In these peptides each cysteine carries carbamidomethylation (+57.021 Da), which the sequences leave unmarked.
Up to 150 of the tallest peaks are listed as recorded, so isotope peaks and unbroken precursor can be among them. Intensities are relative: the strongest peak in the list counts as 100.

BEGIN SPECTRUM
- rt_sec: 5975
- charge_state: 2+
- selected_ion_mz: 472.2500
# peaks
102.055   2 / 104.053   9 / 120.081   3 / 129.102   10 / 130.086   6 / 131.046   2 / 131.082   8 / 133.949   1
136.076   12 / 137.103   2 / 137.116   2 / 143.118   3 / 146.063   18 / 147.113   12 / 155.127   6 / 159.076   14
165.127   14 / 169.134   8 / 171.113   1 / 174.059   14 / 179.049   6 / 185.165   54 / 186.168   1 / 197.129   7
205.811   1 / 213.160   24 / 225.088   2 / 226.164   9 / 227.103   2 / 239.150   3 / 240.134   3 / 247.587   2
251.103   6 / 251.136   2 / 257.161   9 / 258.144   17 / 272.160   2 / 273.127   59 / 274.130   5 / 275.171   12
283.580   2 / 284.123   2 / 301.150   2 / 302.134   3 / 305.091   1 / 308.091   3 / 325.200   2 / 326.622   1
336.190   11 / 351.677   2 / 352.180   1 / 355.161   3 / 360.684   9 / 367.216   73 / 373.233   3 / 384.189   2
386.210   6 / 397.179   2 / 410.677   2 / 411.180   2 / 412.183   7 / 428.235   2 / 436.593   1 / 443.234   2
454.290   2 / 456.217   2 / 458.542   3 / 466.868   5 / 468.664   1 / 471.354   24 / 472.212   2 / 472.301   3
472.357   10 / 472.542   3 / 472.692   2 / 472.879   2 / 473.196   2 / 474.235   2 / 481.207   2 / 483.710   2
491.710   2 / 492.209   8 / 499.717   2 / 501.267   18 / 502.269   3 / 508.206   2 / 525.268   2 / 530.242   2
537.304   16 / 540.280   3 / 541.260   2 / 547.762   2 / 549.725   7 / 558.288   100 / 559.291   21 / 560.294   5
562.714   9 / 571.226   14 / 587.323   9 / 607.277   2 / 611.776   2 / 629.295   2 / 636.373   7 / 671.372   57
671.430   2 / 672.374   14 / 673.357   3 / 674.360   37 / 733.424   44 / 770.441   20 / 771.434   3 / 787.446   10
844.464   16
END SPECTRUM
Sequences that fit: {"(ac)-MVLGPEQK": 0.99}
Mods: acetylation on the N-terminus | Molecular formula: C41H70N10O13S | Error: +1.1 ppm | Bonds covered: 7 of 7 | Protein: Natural resistance-associated macrophage protein 2 (SLC11A2, P49281) | Position in protein: 1-8 | Species: Homo sapiens
Interpreted peaks:
102.055 immonium E
104.053 immonium M
129.102 y1-H2O
130.086 y1-NH3
146.063 a1
147.113 y1
174.059 b1
251.136 y4(2+)
257.161 y2-H2O
258.144 y2-NH3
273.127 b2
274.130 b2 M+1
275.171 y2
284.123 int(GPE)
336.190 y6(2+)
355.161 int(PEQ)
386.210 b3
412.183 int(GPEQ)
443.234 b4
501.267 y4
502.269 y4 M+1
540.280 b5
541.260 y5-NH3
558.288 y5
559.291 y5 M+1
560.294 y5 M+2
671.372 y6
672.374 y6 M+1
770.441 y7

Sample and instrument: Source organism: Homo sapiens. Conditions of this sample: material: cells; strain: 143B.TK- and its rho0 derivative (mixed); method: SILAC labelling, Q Exactive; silac mix: rho0 cells versus parental 143B.TK- cells. The protein sample was treated with trypsin for digestion. Fragmentation used: HCD.